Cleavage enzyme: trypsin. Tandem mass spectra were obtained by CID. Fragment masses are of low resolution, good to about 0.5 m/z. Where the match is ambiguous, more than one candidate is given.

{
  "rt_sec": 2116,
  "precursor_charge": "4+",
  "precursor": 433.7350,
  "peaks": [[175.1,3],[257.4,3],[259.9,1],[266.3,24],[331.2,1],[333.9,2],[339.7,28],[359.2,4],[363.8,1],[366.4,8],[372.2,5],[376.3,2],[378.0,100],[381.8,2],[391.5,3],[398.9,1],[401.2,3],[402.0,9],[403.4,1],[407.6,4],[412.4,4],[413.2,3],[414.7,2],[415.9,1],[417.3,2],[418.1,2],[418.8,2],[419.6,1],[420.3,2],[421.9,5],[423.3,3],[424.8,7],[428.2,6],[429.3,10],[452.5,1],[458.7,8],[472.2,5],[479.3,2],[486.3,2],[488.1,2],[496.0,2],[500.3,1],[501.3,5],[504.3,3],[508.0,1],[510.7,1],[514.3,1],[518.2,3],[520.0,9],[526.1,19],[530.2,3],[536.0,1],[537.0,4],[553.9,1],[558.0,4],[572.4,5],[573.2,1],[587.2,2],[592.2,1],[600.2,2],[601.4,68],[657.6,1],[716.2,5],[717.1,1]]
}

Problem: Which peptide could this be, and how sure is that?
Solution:
  [+229.1629]-ELEDREAELSRR - 99%

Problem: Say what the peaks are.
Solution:
175.1 y1
266.3 y4 2+
339.7 y8 3+
359.2 b1
366.4 y6 2+
378.0 y9 3+
401.2 y3-NH3
429.3 precursor-H2O 4+
458.7 y11 3+
472.2 b2
501.3 b6 2+
520.0 b11 3+
537.0 b7 2+
601.4 b8 2+ or b3
716.2 b4
717.1 b4 13C